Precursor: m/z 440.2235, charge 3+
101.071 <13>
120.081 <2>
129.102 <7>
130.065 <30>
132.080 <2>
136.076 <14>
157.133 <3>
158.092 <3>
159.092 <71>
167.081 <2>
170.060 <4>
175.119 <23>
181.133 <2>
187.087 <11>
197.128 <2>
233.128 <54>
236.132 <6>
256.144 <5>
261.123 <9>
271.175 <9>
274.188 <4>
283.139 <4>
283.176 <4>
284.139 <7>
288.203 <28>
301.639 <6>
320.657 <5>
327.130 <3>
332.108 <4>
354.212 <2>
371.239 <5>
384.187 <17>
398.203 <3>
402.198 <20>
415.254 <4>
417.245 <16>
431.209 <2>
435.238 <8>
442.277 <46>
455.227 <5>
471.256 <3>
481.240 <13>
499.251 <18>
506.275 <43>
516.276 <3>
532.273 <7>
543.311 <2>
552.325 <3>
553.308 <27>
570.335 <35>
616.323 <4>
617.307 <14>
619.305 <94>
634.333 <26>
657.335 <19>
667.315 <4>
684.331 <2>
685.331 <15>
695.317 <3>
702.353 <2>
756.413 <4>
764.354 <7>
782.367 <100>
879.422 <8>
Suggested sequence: KGDTPWQAM(+15.99)LR - confident
Modified residues: oxidation on M9
Explained intensity: 48%
Order taken from the database: K1-T4
Annotated peaks: Imm-Q at 101.071; y1-NH3 at 158.092; Imm-W at 159.092; y1 at 175.119; y2-NH3 at 271.175; b3-H2O at 283.139; y2 at 288.203; y3-CH4SO at 371.239; b4-H2O at 384.187; b4 at 402.198; y3 at 435.238; y4-CH4SO at 442.277; a5 at 471.256; b5-H2O at 481.240; b5 at 499.251; y4 at 506.275; y5-CH4SO at 570.335; y5-NH3 at 617.307; y5 at 634.333; a6 at 657.335; b6-H2O at 667.315; b6 at 685.331; y6-CH4SO at 756.413

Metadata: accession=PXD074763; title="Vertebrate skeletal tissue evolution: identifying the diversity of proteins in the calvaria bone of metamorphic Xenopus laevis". This one is from Xenopus laevis. Recorded for this sample: material: calvaria bone (frontoparietal); time: stage NF60 (metamorphic tadpole). Enzymatic digestion was performed using trypsin. Recorded on Q Exactive HF-X. Fragments with a clear isotope pattern were recalculated as singly charged ions.